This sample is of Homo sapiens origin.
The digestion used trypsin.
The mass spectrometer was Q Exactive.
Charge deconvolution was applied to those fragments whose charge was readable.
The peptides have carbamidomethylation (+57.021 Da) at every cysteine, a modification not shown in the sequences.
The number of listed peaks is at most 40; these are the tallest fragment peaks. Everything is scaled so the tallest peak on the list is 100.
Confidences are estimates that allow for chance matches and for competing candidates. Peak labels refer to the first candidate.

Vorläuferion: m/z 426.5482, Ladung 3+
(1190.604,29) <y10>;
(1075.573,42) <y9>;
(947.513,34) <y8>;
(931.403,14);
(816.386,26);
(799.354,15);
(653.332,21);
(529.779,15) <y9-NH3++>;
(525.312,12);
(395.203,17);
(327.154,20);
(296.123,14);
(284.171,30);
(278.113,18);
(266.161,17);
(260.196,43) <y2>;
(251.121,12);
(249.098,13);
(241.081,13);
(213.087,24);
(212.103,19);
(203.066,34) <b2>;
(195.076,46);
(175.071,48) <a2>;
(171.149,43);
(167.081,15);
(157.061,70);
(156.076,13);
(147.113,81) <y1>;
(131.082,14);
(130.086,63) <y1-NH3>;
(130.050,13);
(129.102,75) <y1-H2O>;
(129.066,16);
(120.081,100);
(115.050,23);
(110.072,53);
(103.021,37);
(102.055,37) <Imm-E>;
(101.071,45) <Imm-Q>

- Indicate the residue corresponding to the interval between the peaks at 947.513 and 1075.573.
  gap=128.060; residue=glutamine (Q); residue mass=128.059

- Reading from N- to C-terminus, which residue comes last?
  Lysine (K).

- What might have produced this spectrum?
  SDQSRLDSELK (99%)

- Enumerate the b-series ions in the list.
  b2.